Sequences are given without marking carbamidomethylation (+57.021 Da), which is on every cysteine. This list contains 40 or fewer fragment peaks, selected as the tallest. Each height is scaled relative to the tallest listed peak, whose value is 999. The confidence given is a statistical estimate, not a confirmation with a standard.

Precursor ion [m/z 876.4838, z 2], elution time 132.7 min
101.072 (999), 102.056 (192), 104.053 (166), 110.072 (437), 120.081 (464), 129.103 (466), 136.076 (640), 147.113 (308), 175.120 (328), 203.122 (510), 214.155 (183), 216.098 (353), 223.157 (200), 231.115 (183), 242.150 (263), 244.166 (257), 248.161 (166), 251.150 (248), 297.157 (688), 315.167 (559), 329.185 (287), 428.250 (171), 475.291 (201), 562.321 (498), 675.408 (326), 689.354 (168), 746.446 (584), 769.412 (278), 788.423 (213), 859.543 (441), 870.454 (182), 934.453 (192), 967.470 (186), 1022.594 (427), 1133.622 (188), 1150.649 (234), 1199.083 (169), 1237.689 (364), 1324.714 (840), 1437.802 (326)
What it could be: {"VSQLSSQYLALSNLTK": 0.99}
Mods: none
Formula: C77H130N20O26
Precursor error: +3.7 ppm
Explained intensity: 65%
Protein match: Nesprin-1 (SYNE1, Q8NF91)
Position in protein: 3254-3269
Species: Homo sapiens
Residues the ladder does not order: V1-Q3, Y8-L9, N13-L14
Peaks accounted for: 101.07 = immonium Q, 129.10 = y1-H2O, 136.08 = immonium Y, 147.11 = y1, 214.16 = internal QL-CO, 216.10 = internal SQ, 242.15 = internal QL, 248.16 = y2, 297.16 = b3-H2O, 315.17 = b3, 329.19 = internal SQL, 428.25 = b4, 475.29 = y4, 562.32 = y5, 675.41 = y6, 746.45 = y7, 1022.59 = y9, 1133.62 = y10-NH3, 1150.65 = y10, 1237.69 = y11, 1324.71 = y12, 1437.80 = y13

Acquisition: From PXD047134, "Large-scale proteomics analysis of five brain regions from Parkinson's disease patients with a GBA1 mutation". Origin (species): Homo sapiens. Sample conditions: material: brain tissue; clinical group: idiopathic Parkinson's disease. Cleavage enzyme: trypsin. Peptides were fragmented with HCD and the spectra were recorded on Q Exactive HF.